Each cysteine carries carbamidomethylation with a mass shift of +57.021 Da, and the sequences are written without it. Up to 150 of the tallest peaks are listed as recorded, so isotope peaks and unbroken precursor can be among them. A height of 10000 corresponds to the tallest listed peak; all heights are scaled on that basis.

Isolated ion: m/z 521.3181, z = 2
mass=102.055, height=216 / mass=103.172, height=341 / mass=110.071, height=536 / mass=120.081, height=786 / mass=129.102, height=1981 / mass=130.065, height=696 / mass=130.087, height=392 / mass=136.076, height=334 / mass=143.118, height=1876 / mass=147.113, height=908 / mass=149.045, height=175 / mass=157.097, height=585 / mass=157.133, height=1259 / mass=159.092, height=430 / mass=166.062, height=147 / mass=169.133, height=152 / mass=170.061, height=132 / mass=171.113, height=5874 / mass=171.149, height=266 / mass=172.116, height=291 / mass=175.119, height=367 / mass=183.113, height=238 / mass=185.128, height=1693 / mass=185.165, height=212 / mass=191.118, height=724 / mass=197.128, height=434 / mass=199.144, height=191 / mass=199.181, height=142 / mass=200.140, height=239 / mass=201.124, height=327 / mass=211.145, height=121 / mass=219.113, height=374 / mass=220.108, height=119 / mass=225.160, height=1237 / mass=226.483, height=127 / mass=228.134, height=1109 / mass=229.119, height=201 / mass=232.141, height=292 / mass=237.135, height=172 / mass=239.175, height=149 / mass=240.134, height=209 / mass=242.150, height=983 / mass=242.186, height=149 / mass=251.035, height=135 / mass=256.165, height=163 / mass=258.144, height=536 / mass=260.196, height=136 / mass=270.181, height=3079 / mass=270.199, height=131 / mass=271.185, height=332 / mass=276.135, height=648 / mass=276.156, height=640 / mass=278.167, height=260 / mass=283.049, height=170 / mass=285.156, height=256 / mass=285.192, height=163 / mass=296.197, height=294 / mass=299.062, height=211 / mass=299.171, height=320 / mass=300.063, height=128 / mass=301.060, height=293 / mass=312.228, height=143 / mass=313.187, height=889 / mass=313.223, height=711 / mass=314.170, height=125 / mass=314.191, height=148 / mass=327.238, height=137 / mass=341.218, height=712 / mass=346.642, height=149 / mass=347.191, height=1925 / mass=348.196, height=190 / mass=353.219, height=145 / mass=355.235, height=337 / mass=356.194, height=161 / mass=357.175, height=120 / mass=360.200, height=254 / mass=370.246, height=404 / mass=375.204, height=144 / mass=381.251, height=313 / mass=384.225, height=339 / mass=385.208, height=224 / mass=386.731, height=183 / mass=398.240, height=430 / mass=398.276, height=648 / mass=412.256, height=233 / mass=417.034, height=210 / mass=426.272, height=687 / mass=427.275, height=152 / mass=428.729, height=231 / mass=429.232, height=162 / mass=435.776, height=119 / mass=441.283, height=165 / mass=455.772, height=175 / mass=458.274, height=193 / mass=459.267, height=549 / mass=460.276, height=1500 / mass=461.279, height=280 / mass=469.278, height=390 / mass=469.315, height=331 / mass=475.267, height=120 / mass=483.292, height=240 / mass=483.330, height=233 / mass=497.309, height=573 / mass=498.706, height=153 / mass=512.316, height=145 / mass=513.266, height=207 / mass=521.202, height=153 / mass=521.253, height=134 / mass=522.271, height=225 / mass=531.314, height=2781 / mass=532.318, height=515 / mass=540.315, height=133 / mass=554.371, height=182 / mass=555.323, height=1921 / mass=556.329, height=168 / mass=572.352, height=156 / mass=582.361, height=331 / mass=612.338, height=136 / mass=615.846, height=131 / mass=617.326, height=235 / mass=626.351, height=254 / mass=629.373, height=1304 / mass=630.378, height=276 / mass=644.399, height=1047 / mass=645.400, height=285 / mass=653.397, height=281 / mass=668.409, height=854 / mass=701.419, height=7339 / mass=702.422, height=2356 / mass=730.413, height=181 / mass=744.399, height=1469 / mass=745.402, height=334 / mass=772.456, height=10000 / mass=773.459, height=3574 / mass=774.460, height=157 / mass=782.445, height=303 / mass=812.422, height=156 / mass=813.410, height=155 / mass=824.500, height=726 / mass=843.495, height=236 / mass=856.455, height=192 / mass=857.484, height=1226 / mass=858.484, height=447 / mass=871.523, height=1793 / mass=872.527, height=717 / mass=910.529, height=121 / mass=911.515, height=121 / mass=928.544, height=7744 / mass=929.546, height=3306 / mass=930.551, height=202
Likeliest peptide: IGVAGIALAEK [almost certain, 99%]
Theoretical neutral mass: 1040.6230 Da | Intensity explained: 69% | Bond coverage: 10 of 10 | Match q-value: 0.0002 | Precursor neutral mass: 1040.622 Da
Identified fragments:
  102.055 immonium E
  129.102 y1-H2O
  130.087 y1-NH3
  143.118 a2
  147.113 y1
  157.097 int. GV
  157.133 int. IA-CO
  171.113 b2
  172.116 b2 13C
  185.128 int. IA
  228.134 int. GVA
  242.150 int. AGI
  242.186 a3
  256.165 int. ALA
  258.144 y2-H2O
  270.181 b3
  271.185 b3 13C
  276.156 y2
  285.156 int. GVAG
  313.187 int. AGIA
  313.223 a4
  314.170 int. LAE
  314.191 int. AGIA 13C
  341.218 b4
  347.191 y3
  348.196 y3 13C
  355.235 int. GIAL
  370.246 a5
  385.208 int. ALAE
  386.731 y8++
  398.240 b5
  455.772 y10-H2O++
  460.276 y4
  461.279 y4 13C
  512.316 parent-H2O++
  531.314 y5
  532.318 y5 13C
  582.361 b7
  644.399 y6
  645.400 y6 13C
  701.419 y7
  702.422 y7 13C
  772.456 y8
  773.459 y8 13C
  774.460 y8 13C2
  871.523 y9
  872.527 y9 13C
  910.529 y10-H2O
  911.515 y10-NH3
  928.544 y10
  929.546 y10 13C
  930.551 y10 13C2

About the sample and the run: The protein sample was treated with trypsin for digestion. Measured on Orbitrap Exploris 480 (HCD).